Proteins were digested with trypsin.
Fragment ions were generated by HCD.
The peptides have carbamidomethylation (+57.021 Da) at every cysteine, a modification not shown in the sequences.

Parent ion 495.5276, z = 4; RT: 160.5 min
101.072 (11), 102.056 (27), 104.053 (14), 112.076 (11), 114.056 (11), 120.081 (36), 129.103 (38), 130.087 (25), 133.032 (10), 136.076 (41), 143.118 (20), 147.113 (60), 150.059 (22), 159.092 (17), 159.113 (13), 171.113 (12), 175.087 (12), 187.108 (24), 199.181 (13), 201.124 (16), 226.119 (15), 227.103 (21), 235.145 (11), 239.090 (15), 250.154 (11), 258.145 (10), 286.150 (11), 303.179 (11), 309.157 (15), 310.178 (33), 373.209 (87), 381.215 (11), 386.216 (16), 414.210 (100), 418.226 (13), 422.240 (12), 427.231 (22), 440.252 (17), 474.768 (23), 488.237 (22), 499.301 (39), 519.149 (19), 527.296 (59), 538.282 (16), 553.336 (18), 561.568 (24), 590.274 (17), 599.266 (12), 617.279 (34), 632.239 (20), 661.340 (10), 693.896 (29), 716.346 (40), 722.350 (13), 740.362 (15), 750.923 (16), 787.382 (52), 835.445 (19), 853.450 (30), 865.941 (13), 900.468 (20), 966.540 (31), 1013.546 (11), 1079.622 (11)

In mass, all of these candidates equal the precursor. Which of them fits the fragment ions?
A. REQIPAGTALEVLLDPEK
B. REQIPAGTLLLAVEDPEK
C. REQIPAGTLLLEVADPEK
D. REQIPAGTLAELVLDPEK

Candidate B.

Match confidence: 99%
Assigned peaks: y1 +K (147.11); y3 +PE (373.21); y3^2+ (187.11); y4 +D (488.24); y5 +E (617.28); y6 +V (716.35); y7 +A (787.38); y8 +L (900.47); y9 +L (1013.55); b2 +RE (286.15); b3 +Q (414.21); b4 +I (527.30); b8 (853.45); b8^2+ (427.23); b9 +L (966.54); b10 +L (1079.62); y1-H2O (129.10); y1-NH3 (130.09); y2-H2O (258.15); y5-H2O (599.27); b8-H2O (835.45); b8-H2O^2+ (418.23); b9-H2O^2+ (474.77); a3 (386.22); a4 (499.30); internal AV-CO (143.12); internal AV (171.11); internal PAG (226.12); internal PE (227.10); internal PAGTL (440.25); internal PAGTLL (553.34); immonium Q (101.07); immonium E (102.06)